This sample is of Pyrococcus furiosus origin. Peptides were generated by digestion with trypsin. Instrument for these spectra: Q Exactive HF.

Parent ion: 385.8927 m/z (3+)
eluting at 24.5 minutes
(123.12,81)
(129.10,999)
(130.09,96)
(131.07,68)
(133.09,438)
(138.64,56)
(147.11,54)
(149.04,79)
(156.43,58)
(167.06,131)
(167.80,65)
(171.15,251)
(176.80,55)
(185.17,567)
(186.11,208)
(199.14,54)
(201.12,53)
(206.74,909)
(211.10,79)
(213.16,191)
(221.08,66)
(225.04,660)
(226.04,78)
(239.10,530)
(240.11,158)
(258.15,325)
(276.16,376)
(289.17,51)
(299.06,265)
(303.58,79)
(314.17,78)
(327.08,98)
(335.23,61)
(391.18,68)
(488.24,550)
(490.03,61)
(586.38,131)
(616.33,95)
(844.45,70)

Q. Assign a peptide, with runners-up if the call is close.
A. {"IVVDIKPDEK": "very strong"}

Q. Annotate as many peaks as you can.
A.
mz,ion
129.10,y1-H2O+
130.09,y1-NH3+
147.11,y1+
185.17,a2+
213.16,b2+
258.15,y2-H2O+
276.16,y2+
314.17,int VVD
391.18,y3+
488.24,y4+
616.33,y5+
844.45,y7+

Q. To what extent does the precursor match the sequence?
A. The m/z should be 385.8922 in theory, so the error is +1.4 ppm.